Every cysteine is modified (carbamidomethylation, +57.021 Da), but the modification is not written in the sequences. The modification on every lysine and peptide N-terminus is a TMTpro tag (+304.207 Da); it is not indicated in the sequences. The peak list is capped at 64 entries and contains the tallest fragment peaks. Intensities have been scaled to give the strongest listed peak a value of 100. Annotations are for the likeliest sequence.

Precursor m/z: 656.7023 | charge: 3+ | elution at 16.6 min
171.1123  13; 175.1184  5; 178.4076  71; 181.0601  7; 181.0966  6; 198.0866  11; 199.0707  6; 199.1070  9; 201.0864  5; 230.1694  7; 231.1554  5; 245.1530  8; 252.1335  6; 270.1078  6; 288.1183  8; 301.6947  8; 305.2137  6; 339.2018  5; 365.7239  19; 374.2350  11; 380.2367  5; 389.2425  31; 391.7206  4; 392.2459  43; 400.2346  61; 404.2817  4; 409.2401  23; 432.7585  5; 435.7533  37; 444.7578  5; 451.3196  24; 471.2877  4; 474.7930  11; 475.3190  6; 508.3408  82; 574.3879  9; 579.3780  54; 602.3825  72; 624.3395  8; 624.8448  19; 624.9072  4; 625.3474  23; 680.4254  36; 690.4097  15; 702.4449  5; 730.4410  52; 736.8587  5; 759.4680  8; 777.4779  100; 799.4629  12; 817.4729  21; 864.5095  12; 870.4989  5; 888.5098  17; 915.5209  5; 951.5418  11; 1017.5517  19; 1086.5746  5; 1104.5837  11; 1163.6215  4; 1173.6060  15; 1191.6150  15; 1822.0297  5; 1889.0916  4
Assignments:
y1	451.3196
y2	508.3408
y3	579.3780
y4	680.4254
y5	777.4779
y5²⁺	389.2425
y6	864.5095
y6²⁺	432.7585
y7	951.5418
b1	392.2459
b3	602.3825
b4	730.4410
b5	817.4729
b6	888.5098
b7	1017.5517
b8	1104.5837
b9	1191.6150
y5-H2O	759.4680
y5-H2O²⁺	380.2367
b2-H2O	471.2877
b5-H2O	799.4629
b6-H2O	870.4989
b8-H2O	1086.5746
b9-H2O	1173.6060
a3	574.3879
a4	702.4449
a9	1163.6215
int. PT-CO	171.1123
int. PT-H2O	181.0966
int. PT	199.1070
int. AE	201.0864
int. SAE-H2O	270.1078
int. SAE	288.1183
int. PLQ	339.2018
intact tag	305.2137
Interpretation: SPLQSAESSPTAGK
Confidence: 99%
Elemental formula: C72[13C]14H144N18[15N]4O29; Cleavages seen: 12 of 13; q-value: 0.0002; Protein match: Testis-expressed protein 2 (TEX2, Q8IWB9); Organism: Homo sapiens; Precursor neutral mass: 1967.085 Da; Stretches of unproven order: P2-L3

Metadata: Sample: Homo sapiens. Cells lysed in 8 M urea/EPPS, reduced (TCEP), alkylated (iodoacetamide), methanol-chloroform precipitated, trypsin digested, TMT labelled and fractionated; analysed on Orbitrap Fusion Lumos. enzyme=trypsin. Tandem mass spectra were obtained on Orbitrap Fusion Lumos by means of HCD fragmentation.